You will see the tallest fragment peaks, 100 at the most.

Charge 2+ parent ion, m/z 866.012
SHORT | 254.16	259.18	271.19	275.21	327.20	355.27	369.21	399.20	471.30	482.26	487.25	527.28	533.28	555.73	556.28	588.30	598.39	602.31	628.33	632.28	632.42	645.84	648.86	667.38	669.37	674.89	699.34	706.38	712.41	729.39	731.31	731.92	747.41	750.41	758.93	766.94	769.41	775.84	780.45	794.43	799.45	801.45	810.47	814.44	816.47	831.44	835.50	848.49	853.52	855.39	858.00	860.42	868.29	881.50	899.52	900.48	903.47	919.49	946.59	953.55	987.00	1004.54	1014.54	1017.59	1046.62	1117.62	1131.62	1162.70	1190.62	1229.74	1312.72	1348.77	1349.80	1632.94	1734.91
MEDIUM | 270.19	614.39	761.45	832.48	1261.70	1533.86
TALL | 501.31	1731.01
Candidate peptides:
1) VVALSTNTIAFIPEKK: toss-up, 50%
2) VVALSTNTLAFIPEKK: toss-up, 50%
Leucine and isoleucine cannot be told apart here.
Neutral mass: 1730.009 Da
Ion assignments, assuming the first:
p	1731.01
y4	501.31
y7	832.48
y11	1261.70
y6	761.45
y5	614.39
b9-H2O	881.50
y14++	766.94
y12++	674.89
y2	275.21
b9	899.52
b8-NH3	769.41
y15++	816.47
b11	1117.62
y9	1046.62
y12	1348.77
b7-H2O	667.38

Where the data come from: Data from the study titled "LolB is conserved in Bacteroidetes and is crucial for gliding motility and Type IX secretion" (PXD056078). organism=Flavobacterium johnsoniae. Enzymatic digestion was performed using trypsin. Spectrometer: timsTOF Pro.